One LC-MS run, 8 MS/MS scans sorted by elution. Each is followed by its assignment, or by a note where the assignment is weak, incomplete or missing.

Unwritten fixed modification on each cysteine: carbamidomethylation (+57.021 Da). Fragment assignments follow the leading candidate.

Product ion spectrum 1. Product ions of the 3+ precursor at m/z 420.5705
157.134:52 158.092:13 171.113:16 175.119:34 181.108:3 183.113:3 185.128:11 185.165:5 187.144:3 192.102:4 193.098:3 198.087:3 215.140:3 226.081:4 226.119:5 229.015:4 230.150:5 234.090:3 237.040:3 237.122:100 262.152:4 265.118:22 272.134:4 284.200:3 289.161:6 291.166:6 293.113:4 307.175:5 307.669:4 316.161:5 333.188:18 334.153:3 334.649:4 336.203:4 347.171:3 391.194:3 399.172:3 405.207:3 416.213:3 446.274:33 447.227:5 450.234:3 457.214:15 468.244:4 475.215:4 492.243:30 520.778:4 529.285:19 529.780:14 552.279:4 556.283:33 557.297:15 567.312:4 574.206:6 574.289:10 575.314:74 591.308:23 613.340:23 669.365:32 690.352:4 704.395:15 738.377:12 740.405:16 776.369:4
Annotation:
291.166  y3+
405.207  y4+
492.243  y5+
591.308  y6+
704.395  y7+
185.128  b2+
557.297  b11++
475.215  y5-NH3+
574.289  y6-NH3+
529.285  y10-H2O++
529.780  y10-NH3++
157.134  a2+
Matches:
- ALQDKLVSNGSK 0.95
Modified residues: none
Formula: C53H94N16O19
Share of listed intensity explained: 26%
Protein match: Skp-like protein (PA3647, Q9HXY5)
Species: Pseudomonas aeruginosa

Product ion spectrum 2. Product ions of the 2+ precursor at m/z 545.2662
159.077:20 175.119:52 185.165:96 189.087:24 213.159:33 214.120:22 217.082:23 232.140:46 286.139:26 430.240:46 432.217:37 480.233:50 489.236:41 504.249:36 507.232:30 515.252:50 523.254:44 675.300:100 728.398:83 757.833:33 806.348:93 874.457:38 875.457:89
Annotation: -
Matches: none found

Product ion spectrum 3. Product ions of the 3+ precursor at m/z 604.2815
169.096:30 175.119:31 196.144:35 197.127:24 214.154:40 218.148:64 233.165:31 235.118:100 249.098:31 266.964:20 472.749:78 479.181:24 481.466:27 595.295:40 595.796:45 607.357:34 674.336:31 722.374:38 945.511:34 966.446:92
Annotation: -
Matches: no reliable match

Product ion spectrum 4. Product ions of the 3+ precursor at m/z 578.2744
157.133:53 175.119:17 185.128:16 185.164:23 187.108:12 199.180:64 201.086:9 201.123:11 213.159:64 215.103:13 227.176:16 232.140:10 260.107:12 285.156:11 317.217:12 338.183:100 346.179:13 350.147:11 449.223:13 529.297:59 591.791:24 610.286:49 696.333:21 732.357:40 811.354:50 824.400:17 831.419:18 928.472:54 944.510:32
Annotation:
175.119  y1+
338.183  y2+
696.333  y6+
811.354  y7+
610.286  b5+
350.147  b3-H2O+
346.179  b6-H2O++
Matches:
- EHTEIVNVDSGVDYR 0.90
Modified residues: none
Formula: C73H113N21O28
Share of listed intensity explained: 31%
Protein match: Cell division protein ZapE (zapE, Q9HVX7)
Species: Pseudomonas aeruginosa

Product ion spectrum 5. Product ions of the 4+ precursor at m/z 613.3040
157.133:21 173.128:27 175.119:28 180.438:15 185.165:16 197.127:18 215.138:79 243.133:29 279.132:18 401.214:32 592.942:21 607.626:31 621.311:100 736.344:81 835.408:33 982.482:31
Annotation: -
Matches: no confident match

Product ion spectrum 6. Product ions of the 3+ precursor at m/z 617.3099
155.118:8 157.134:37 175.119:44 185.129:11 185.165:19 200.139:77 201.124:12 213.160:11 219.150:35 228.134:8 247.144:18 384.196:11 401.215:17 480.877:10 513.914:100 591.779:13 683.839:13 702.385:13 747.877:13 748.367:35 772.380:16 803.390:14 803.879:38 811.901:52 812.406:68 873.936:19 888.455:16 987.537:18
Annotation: -
Matches: unidentified

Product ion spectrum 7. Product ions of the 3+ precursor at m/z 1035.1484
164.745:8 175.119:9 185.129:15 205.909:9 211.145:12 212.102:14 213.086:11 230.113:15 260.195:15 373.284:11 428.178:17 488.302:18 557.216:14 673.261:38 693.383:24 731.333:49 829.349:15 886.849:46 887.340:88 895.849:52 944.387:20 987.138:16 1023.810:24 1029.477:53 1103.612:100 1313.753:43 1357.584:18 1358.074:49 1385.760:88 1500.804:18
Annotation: -
Matches: no peptide assigned

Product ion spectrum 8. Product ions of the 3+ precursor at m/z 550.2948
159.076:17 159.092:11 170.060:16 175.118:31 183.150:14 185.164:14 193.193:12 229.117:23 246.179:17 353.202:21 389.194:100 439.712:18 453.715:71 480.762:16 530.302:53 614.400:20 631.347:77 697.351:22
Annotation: -
Matches: no reliable match

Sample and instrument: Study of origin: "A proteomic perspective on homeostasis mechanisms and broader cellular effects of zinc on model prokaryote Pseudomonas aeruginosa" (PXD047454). Material from Pseudomonas aeruginosa PAO1 was analysed. Recorded for this sample: material: cells; medium: M9 minimal medium; time: 16 h (mid-log phase). Protein digestion was performed with trypsin. Measured on Q Exactive.